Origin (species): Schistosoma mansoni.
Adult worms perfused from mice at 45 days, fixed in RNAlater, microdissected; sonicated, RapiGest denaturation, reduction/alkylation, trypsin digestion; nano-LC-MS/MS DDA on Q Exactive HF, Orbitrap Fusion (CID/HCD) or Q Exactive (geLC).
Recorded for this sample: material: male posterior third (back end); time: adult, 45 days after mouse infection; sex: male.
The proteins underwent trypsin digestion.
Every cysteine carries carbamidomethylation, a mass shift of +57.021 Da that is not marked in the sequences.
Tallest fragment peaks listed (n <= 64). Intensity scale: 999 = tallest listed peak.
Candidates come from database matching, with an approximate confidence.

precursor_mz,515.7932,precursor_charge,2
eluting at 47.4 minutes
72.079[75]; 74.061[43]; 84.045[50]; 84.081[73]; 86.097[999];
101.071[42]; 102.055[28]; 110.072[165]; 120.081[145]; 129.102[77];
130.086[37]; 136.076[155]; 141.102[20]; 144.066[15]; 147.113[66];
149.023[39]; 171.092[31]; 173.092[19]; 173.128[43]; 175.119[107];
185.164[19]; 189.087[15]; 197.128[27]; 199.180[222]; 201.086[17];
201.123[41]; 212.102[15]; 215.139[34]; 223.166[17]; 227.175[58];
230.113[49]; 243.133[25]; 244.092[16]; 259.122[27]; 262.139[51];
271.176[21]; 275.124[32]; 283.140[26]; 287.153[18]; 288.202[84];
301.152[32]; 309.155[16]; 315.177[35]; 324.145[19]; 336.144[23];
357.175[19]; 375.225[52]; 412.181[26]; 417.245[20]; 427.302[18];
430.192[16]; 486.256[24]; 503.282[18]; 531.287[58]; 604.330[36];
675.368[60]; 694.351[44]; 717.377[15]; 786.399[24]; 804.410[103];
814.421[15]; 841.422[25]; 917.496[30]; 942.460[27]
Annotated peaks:
* 147.11 = y_1 +K
* 262.14 = y_2 +D
* 375.23 = y_3 +L
* 503.28 = y_4 +Q
* 604.33 = y_5 +T
* 675.37 = y_6 +A
* 804.41 = y_7 +E
* 917.50 = y_8 +L
* 227.18 = b_2 +IL
* 129.10 = y_1-H2O
* 130.09 = y_1-NH3
* 486.26 = y_4-NH3
* 786.40 = y_7-H2O
* 199.18 = a_2
* 173.09 = int. AT
* 201.09 = int. EA
* 212.10 = int. TQ-H2O
* 215.14 = int. LE-CO
* 230.11 = int. TQ
* 243.13 = int. LE
* 283.14 = int. ATQ-H2O
* 301.15 = int. ATQ
* 357.18 = int. QLD
* 430.19 = int. EATQ
* 74.06 = T immonium
* 84.05 = E-H2O immonium
* 84.08 = K-NH3 immonium
* 86.10 = L/I immonium
* 101.07 = Q immonium
* 102.06 = E immonium
Best match: ILEATQLDK - 0.99
Intensity explained: 62%; Residues whose order the peaks leave open: none